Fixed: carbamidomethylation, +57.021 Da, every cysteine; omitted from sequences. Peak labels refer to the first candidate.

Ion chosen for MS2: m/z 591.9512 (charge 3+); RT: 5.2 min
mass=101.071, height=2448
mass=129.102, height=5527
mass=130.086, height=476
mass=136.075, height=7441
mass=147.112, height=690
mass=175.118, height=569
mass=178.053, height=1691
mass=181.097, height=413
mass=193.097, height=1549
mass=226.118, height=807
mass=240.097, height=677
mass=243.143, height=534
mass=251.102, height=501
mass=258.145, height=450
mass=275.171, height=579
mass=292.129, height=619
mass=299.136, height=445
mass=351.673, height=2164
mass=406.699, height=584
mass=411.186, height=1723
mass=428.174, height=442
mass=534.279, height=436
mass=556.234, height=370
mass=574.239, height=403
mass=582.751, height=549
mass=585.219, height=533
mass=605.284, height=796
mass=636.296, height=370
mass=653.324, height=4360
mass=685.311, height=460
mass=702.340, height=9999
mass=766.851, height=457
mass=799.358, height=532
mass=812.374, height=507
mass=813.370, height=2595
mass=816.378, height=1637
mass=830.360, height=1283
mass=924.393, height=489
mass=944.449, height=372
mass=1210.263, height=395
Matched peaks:
101.071	imm(Q)
129.102	y1-H2O
130.086	y1-NH3
136.075	imm(Y)
147.112	y1
226.118	b2-NH3
243.143	b2
258.145	y2-NH3
275.171	y2
292.129	YQ internal
299.136	PSN internal
351.673	y6(2+)
406.699	y7-H2O(2+)
411.186	PPTD internal
428.174	PSNE internal
556.234	PSNEQ internal
605.284	y5
636.296	b6-NH3
653.324	b6
685.311	y6-NH3
702.340	y6
799.358	b7-NH3
813.370	y7-NH3
944.449	b8
Match: KNPPTDYQQPSNEQK - confident
PTMs: none | Formula: C75H116N22O28 | Mass error: -0.7 ppm | Bond coverage: 7 of 14 | Protein: Acyl-coenzyme A oxidase (DDB_G0277477, Q8MMS1) | Position in protein: 464-478 | Order not fixed by the main ion series: K1-N2, P3-D6, Y7-Q8, S11-E13

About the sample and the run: Species in the dataset: Dictyostelium discoideum and Salmonella enterica subsp. enterica serovar Typhimurium str. 14028S. Recorded for this sample: fraction: gel slice 4. Proteins were subjected to digestion with trypsin. Mass spectrometer: Q Exactive. Fragmentation method: HCD.